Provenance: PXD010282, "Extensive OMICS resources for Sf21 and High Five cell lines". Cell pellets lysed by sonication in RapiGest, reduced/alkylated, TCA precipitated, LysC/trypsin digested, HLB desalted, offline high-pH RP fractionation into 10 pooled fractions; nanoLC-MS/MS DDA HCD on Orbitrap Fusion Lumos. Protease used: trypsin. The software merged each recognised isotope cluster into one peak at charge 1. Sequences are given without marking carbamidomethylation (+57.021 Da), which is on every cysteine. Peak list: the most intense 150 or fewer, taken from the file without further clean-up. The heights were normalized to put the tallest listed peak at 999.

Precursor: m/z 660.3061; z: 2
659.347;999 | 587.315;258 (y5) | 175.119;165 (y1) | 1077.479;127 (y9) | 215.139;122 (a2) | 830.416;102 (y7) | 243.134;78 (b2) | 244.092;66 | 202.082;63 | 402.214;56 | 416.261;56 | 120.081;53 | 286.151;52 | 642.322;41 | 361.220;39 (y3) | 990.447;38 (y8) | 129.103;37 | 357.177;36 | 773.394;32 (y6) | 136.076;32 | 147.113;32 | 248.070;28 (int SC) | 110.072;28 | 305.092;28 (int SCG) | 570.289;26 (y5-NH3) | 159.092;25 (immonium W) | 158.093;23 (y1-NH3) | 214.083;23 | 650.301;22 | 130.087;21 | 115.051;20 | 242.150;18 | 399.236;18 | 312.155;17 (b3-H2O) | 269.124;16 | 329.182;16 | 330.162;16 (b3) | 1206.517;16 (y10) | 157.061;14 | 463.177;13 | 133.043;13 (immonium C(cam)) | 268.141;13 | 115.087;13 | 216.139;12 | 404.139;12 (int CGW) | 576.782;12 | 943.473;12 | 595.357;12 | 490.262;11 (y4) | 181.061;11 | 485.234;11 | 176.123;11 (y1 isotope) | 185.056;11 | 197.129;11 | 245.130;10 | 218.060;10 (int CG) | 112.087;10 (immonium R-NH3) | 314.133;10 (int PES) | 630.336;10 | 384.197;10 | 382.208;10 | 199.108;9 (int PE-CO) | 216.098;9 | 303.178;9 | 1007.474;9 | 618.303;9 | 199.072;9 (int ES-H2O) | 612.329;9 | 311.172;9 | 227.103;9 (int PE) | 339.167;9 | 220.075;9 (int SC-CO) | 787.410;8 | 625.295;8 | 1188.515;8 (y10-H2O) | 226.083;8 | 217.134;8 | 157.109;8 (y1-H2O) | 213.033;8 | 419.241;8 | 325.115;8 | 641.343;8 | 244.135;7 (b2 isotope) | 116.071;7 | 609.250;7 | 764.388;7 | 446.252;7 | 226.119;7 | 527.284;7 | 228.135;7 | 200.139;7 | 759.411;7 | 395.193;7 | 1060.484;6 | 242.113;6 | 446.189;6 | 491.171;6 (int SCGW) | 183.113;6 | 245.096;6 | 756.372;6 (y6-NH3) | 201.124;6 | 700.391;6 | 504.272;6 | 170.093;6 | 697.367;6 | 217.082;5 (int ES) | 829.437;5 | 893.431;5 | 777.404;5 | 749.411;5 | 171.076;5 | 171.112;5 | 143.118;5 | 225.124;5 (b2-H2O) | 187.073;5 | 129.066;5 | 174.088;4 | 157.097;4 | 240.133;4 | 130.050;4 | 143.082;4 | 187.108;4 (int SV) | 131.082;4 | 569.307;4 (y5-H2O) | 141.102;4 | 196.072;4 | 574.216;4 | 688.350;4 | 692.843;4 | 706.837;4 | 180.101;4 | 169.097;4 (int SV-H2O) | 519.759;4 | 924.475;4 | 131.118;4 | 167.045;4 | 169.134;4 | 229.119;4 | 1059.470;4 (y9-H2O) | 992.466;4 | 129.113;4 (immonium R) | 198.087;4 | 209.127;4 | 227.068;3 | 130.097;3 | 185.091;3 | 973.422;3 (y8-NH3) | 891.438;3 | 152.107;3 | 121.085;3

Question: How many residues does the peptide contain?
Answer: A total of 11 residues.

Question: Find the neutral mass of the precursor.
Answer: The calculation (m/z − 1.00728) × 2 returns 1318.598 Da.

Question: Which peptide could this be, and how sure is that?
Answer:
- LESCGWPESVR (prob. 99%)